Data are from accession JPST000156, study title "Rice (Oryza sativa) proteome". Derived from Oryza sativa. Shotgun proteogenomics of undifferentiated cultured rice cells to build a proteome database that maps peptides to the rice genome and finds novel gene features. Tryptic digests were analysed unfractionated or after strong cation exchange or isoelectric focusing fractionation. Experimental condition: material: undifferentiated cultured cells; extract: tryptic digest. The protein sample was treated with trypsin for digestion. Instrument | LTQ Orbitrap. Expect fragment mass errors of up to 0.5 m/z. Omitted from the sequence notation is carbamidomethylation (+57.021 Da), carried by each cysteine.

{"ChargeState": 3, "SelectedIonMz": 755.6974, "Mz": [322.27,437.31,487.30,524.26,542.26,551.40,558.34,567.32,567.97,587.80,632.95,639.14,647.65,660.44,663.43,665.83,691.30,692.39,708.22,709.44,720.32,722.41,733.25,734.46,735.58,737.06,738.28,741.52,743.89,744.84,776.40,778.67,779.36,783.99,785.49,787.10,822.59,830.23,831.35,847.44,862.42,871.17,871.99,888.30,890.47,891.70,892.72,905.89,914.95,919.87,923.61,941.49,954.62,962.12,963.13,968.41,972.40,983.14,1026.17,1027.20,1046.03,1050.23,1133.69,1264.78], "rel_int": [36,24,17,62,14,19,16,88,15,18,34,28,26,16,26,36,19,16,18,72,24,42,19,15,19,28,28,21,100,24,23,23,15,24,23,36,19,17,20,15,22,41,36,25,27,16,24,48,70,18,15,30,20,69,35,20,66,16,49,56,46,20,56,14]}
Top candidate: GEIHSNVDYTVDLLNASDFR 0.99
Formula: C98H149N27O35
Monoisotopic mass: 2264.0709 Da
Error: -0.3 ppm
Explained intensity: 30%
Backbone bonds with an ion: 5 of 19
Protein: Acetyl-CoA carboxylase 2 (ACC2, B9FK36)
Annotation:
| m/z | ion |
|---|---|
| 322.27 | y2 +FR |
| 709.44 | y6 |
| 822.59 | y7 +L |
| 665.83 | b12 2+ |
| 722.41 | b13 2+ +L |
| 779.36 | b14 2+ +L |
| 972.40 | b18 2+ |
| 1046.03 | b19 2+ +F |
| 691.30 | y6-H2O |
| 720.32 | b7-NH3 |
| 437.31 | y3 or b4 |
| 524.26 | y4 or b5 |
| 862.42 | b16-H2O 2+ or y15-H2O 2+ |
| 871.17 | y15 2+ or b16 2+ |
| 914.95 | y16 2+ or b17 2+ |